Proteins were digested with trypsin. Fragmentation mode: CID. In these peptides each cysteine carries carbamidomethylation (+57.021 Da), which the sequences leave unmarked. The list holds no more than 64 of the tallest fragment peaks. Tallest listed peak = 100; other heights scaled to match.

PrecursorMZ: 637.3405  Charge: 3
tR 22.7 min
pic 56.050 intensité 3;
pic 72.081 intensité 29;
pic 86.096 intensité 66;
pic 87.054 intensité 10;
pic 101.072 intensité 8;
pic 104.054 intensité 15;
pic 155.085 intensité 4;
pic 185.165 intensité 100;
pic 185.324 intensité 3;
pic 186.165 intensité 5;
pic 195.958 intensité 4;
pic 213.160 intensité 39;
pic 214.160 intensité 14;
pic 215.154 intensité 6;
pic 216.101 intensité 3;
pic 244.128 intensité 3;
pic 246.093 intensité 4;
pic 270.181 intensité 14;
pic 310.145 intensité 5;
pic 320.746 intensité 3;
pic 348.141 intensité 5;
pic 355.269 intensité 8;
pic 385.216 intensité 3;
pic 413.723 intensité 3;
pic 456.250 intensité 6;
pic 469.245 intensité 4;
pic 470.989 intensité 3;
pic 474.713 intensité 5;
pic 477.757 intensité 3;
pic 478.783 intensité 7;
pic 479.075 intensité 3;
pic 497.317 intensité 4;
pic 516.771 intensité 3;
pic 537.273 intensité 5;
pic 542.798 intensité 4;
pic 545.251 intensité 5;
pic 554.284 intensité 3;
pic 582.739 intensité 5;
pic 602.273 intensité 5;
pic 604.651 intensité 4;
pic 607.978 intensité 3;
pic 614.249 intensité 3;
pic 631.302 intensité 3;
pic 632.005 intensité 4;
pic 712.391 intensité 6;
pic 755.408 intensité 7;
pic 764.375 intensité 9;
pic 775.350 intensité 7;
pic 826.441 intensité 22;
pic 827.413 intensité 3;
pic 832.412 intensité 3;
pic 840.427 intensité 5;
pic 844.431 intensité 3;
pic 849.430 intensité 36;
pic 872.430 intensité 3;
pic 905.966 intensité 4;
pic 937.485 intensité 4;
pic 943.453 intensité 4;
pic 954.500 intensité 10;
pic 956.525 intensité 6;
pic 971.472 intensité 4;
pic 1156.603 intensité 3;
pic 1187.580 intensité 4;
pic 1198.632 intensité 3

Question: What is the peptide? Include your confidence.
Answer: {"VIGINTNMIQAGLEAHTK": 0.99}

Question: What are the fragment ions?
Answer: 385.22 (y3), 456.25 (y4), 755.41 (y7), 826.44 (y8), 413.72 (y8^2+), 954.50 (y9), 477.76 (y9^2+), 1198.63 (y11), 764.38 (y14^2+), 849.43 (y16^2+), 905.97 (y17^2+), 213.16 (b2), 270.18 (b3), 497.32 (b5), 712.39 (b7), 956.53 (b9), 937.49 (y9-17), 469.25 (y9-17^2+), 840.43 (y16-18^2+), 185.17 (a2), 246.09 (int. NM), 72.08 (imm V), 86.10 (imm L/I), 87.05 (imm N), 101.07 (imm Q), 104.05 (imm M), 214.16 (b2 iso1)